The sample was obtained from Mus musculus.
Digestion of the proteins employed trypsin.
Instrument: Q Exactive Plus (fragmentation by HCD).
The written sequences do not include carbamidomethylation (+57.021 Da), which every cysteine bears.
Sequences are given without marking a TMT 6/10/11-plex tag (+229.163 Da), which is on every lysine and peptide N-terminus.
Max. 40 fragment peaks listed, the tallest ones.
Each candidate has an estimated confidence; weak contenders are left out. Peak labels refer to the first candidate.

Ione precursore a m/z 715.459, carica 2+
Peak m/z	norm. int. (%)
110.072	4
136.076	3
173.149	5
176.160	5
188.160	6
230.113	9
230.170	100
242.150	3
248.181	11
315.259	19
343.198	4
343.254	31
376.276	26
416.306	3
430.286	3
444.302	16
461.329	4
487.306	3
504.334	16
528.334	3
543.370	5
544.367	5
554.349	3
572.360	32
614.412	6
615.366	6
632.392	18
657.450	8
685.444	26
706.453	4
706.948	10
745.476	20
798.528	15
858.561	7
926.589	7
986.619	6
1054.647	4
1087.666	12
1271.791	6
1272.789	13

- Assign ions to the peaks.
  int(TQ) = 230.113; intact tag = 230.170; int(QI) = 242.150; a1 = 315.259; int(TQI) = 343.198; b1 = 343.254; y1 = 376.276; a2 = 416.306; b2 = 444.302; y2-NH3 = 487.306; y2 = 504.334; a3 = 544.367; b3-H2O = 554.349; b3 = 572.360; y3-NH3 = 615.366; y3 = 632.392; a4 = 657.450; b4 = 685.444; prec-H2O++ = 706.453; prec-NH3++ = 706.948; y4 = 745.476; b5 = 798.528; y5 = 858.561; b6 = 926.589; y6 = 986.619; b7 = 1054.647; y7 = 1087.666

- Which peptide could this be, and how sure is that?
  LTQIIQQK - 99%

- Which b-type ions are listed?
  b1, b2, b3, b4, b5, b6 and b7.

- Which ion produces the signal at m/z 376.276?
  Peak at m/z 376.276, assigned y1: the last residue (K), charge 1+.

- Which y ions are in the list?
  y1, y2, y3, y4, y5, y6 and y7.